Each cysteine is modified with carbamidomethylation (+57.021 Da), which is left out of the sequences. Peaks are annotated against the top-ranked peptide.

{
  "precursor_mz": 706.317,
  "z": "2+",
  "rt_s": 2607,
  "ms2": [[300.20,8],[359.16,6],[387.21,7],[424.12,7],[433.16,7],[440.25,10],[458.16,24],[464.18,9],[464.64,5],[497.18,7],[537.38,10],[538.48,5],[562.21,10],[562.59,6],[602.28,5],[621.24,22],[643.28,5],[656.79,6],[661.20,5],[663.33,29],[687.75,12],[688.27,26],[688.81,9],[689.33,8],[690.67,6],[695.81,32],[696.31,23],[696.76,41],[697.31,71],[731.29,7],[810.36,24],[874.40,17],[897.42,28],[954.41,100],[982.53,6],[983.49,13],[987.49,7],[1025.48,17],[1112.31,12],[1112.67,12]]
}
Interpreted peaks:
300.20  b3
359.16  a4
387.21  b4
433.16  y3
440.25  b5-H2O
458.16  b5
497.18  b6-H2O
562.21  y4
602.28  b7
621.24  y11^2
656.79  y12^2
663.33  y5
697.31  precursor-H2O^2
731.29  b8-H2O
810.36  y6
897.42  y7
954.41  y8
1025.48  y9
1112.67  y10
Best match: VAESAGSFTEEER
Estimated probability: 0.99
Molecular formula: C58H90N16O25
Residues whose order the peaks leave open: E11-R13

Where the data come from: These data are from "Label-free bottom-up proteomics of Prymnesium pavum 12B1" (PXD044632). The sample analysed here came from Prymnesium parvum. The sample: strain: 12B1; material: lyophilized cell pellet; extract: tryptic peptides (urea/SDS lysate). Peptides were produced with trypsin as the protease. Data were collected with CID fragmentation on Orbitrap Fusion. MS2 resolution: low (0.5 m/z tolerance).